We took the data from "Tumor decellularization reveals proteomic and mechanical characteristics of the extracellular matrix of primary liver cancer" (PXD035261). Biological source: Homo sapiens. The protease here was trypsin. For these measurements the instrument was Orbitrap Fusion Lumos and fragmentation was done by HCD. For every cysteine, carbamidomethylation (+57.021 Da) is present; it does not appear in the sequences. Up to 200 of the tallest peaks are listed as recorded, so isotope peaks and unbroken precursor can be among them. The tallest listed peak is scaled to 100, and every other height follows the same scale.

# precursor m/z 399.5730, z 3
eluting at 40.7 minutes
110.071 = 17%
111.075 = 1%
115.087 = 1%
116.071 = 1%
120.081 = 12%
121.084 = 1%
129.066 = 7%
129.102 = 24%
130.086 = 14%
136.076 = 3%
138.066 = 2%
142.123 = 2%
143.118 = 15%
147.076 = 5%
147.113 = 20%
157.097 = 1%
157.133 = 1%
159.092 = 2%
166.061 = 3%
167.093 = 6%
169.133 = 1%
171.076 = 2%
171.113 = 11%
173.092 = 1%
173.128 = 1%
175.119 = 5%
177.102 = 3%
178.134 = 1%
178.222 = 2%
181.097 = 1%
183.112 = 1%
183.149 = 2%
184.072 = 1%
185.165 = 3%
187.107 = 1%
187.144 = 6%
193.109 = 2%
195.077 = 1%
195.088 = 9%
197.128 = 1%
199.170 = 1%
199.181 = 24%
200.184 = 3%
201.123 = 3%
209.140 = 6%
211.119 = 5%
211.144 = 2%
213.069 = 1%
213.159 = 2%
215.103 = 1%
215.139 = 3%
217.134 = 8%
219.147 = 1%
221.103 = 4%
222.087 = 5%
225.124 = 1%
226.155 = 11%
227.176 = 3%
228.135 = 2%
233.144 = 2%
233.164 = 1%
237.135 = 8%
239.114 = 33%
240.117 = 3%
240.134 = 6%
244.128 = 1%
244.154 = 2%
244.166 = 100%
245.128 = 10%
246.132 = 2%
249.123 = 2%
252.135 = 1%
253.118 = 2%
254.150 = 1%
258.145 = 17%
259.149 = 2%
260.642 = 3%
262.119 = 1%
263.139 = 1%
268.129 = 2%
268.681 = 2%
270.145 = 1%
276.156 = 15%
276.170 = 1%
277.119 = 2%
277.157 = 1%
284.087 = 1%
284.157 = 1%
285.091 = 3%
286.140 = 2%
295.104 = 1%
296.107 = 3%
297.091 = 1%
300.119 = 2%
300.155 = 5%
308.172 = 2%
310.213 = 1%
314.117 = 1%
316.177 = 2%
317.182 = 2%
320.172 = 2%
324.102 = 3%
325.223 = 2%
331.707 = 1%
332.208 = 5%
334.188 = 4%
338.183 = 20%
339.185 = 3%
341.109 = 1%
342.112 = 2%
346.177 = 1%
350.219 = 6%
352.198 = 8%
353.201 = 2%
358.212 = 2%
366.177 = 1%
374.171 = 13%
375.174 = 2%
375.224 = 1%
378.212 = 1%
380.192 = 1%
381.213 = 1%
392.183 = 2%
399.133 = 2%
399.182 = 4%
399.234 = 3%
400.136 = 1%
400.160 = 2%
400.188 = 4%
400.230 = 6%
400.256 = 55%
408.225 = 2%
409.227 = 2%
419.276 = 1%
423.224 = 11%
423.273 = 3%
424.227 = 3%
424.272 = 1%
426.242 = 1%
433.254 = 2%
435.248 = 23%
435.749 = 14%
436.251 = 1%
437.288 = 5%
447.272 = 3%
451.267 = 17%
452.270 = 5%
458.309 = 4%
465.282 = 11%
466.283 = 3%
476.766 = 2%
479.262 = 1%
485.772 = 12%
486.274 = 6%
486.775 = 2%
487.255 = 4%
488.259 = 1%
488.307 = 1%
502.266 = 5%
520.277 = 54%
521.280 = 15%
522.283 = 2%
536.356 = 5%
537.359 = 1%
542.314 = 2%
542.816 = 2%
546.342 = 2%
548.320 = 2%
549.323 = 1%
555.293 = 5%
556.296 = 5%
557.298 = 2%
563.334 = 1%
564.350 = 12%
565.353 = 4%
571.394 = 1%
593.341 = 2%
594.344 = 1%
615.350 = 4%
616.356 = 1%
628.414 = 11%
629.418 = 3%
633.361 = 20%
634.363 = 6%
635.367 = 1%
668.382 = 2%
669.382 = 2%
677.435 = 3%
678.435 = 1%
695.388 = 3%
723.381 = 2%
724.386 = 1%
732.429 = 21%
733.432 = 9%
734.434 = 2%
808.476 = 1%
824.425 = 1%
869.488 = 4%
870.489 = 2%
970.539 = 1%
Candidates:
#1 LITHVLPFEK: 99%
Modified residues: none | Molecular formula: C58H93N13O14 | Theoretical neutral mass: 1195.6965 Da | Mass error: +0.6 ppm | Share of listed intensity explained: 50% | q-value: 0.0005 | Observed mass: 1195.697 Da | Stretches of unproven order: none
Fragment ions: imm(H) = 110.07, imm(H) isotope = 111.08, imm(F) = 120.08, imm(F) isotope = 121.08, y1-H2O = 129.10, y1-NH3 = 130.09, y1 = 147.11, a2 = 199.18, a2 isotope = 200.18, b2 = 227.18, b4++ = 233.14, y2-H2O = 258.15, y2-H2O isotope = 259.15, y4++ = 260.64, y2 = 276.16, y2 isotope = 277.16, b3-H2O = 310.21, y5++ = 317.18, internal THV-H2O = 320.17, internal ITH-H2O = 334.19, internal THV = 338.18, internal THV isotope = 339.19, internal HVL = 350.22, internal ITH = 352.20, internal ITH isotope = 353.20, internal LPF = 358.21, internal PFE = 374.17, internal PFE isotope = 375.17, y3 = 423.22, y3 isotope = 424.23, y7-H2O++ = 426.24, y7++ = 435.25, y7++ isotope = 435.75, y7++ 2nd isotope = 436.25, a4 = 437.29, b4-H2O = 447.27, internal ITHV = 451.27, internal ITHV isotope = 452.27, b4 = 465.28, b4 isotope = 466.28, y8-H2O++ = 476.77, y8++ = 485.77, y8++ isotope = 486.27, y8++ 2nd isotope = 486.78, internal LPFE = 487.26, internal LPFE isotope = 488.26, y4-H2O = 502.27, y4 = 520.28, y4 isotope = 521.28, y4 2nd isotope = 522.28, a5 = 536.36, a5 isotope = 537.36, y9++ = 542.31, y9++ isotope = 542.82, b5-H2O = 546.34, b5 = 564.35, b5 isotope = 565.35, y5-H2O = 615.35, y5-H2O isotope = 616.36, y5 = 633.36, y5 isotope = 634.36, y5 2nd isotope = 635.37, b6 = 677.44, b6 isotope = 678.44, y6 = 732.43, y6 isotope = 733.43, y6 2nd isotope = 734.43, y7 = 869.49, y7 isotope = 870.49, y8 = 970.54